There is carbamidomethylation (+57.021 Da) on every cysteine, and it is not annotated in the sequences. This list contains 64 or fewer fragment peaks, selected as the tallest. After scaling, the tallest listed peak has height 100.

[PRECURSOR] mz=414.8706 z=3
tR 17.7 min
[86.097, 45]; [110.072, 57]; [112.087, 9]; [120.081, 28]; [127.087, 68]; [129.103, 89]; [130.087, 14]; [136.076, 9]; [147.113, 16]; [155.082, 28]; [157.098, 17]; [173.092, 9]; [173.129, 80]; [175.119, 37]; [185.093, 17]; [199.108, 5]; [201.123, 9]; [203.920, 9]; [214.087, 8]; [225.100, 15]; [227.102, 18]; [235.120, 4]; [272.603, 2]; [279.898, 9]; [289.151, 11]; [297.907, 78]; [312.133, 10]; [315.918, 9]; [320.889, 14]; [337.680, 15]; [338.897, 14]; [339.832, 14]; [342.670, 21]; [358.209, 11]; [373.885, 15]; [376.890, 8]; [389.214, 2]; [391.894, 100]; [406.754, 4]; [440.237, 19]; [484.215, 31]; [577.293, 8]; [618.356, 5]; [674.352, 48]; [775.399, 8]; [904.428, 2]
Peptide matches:
1) GPSPETPHHQR 0.99
Mods: none | Cleavages seen: 7 of 10 | Precursor neutral mass: 1241.590 Da | Order not shown by the fragments: G1-P2, S3-P4, H9-Q10
What each peak is:
110.072	imm H
112.087	imm R-NH3
127.087	a2
155.082	b2
175.119	y1
289.151	y4++
337.680	y5++
440.237	y3
577.293	y4
674.352	y5
775.399	y6
904.428	y7

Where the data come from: Source species: Arabidopsis thaliana. Conditions of this sample: strain: Col-0; material: roots; treatment: naphthyl acetic acid; dose: 5 µM; time: 3 days after treatment (17 days growth); medium: 0.3x Murashige and Skoog, 1% sucrose, liquid; extract: anti-GFP co-immunoprecipitation of crosslinked microsomes. Protease for the digest: trypsin. Instrument of acquisition: Q Exactive.